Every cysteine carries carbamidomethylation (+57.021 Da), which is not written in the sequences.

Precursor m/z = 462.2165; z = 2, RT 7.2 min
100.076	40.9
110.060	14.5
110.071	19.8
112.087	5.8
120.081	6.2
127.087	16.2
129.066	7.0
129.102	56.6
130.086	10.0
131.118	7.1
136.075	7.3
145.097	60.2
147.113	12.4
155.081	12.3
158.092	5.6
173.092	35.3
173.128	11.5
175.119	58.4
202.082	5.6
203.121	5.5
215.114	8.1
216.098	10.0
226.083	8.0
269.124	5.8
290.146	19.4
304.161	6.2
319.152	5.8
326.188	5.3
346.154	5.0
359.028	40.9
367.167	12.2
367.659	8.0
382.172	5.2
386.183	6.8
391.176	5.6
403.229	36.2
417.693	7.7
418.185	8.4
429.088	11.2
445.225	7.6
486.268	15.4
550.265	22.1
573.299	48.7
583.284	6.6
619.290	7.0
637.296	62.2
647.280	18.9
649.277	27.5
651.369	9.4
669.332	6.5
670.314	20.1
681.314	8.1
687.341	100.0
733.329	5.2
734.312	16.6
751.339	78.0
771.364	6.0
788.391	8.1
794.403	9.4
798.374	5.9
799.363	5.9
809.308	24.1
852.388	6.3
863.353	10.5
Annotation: y_1 +R 175.119, y_2 +D 290.146, y_3 +I 403.229, y_4 +M[Oxidation] 550.265, y_5 +S 637.296, y_5^2 319.152, y_6 +N 751.339, y_7 +T 852.388, b_2 +AT 173.092, y_1-NH3 158.092, y_4-CH4SO 486.268, y_5-CH4SO 573.299, y_5-H2O 619.290, y_6-CH4SO 687.341, y_6-H2O 733.329, y_6-NH3 734.312, y_6-H2O^2 367.167, y_6-NH3^2 367.659, y_7-CH4SO 788.391, y_7-H2O^2 417.693, y_7-NH3^2 418.185, b_2-H2O 155.081, b_3-H2O 269.124, a_2 145.097, internal NS 202.082, internal TN 216.098, imm. R-NH3 112.087
Possible identities:
#1 ATNSM[Oxidation]IDR [99%]
Molecular formula: C35H62N12O15S
Matched intensity: 58%
Bond coverage: 7 of 7
Source protein: Neural cell adhesion molecule L1 (L1CAM, P32004)
Protein positions: 231-238
Organism: Homo sapiens
Precursor neutral mass: 922.418 Da
Order not fixed by the main ion series: none

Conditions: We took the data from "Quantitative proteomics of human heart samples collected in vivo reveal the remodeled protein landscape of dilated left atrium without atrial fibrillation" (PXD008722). The sample material stems from Homo sapiens. The sample: material: right atrium biopsy; clinical group: mitral valve regurgitation; fraction: 1. Peptides were generated by digestion with trypsin. Fragmentation by HCD; spectra measured on Q Exactive.